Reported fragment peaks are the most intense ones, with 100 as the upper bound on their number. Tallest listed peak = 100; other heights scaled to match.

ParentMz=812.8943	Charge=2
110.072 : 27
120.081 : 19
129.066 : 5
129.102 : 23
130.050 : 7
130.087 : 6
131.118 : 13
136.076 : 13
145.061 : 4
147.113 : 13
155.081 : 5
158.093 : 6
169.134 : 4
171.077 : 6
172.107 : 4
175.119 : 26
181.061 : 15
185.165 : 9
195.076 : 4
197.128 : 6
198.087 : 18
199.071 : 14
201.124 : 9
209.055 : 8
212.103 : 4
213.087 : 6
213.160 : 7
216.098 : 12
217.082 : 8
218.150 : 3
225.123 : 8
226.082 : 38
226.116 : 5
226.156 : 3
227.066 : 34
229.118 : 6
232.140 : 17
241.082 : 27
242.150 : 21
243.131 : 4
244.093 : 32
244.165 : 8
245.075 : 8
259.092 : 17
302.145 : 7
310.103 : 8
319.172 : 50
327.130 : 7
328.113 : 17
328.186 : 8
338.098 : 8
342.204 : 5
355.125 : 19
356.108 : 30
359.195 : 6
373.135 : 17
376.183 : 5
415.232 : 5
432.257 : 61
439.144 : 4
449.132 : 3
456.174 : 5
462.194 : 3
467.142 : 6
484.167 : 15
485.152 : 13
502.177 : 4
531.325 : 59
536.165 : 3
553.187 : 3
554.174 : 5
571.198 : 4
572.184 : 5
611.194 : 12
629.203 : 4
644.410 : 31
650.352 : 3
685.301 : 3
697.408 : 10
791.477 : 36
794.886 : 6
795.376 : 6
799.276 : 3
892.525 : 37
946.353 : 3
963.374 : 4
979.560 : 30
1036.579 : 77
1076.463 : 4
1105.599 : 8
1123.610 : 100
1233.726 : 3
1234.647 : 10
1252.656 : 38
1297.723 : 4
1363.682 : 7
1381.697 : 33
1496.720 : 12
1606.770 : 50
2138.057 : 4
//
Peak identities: 175.119 y1 +R, 232.140 y2 +G, 319.172 y3 +S, 432.257 y4 +L, 531.325 y5 +V, 644.410 y6 +I, 791.477 y7 +F, 892.525 y8 +T, 979.560 y9 +S, 1036.579 y10 +G, 1123.610 y11 +S, 1252.656 y12 +E, 1381.697 y13 +E, 1496.720 y14 +D, 244.093 b2 +QD, 373.135 b3 +E, 502.177 b4 +E, 158.093 y1-17, 302.145 y3-17, 415.232 y4-17, 1105.599 y11-18, 1234.647 y12-18, 1363.682 y13-18, 226.082 b2-18, 227.066 b2-17, 355.125 b3-18, 356.108 b3-17, 484.167 b4-18, 485.152 b4-17, 571.198 b5-18, 572.184 b5-17, 629.203 b6-17, 963.374 b9-18, 1076.463 b10-18, 216.098 a2, 145.061 internal SG, 185.165 internal IV-28, 199.071 internal ES-18, 201.124 internal LS, 213.160 internal IV, 217.082 internal ES, 241.082 internal EE-18, 245.075 internal DE, 259.092 internal EE, 120.081 imm(F)
Hits: {"QDEESGSTFIVLSGR": "99%"}
Modifications: none
Molecular formula: C68H109N19O27
Precursor error: +0.0 ppm
Stretches of unproven order: none

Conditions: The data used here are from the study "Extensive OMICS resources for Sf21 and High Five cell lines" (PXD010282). Species in the dataset: Spodoptera frugiperda and Trichoplusia ni. Conditions of this sample: strain: Sf21; material: cells; extract: tryptic peptides, high pH reversed-phase prefractionated; method: MaxQuant Andromeda peak list, HCD FTMS. The protein sample was treated with trypsin for digestion. Peaks come from MaxQuant's processed lists, in which most multiply charged fragments are given as 1+.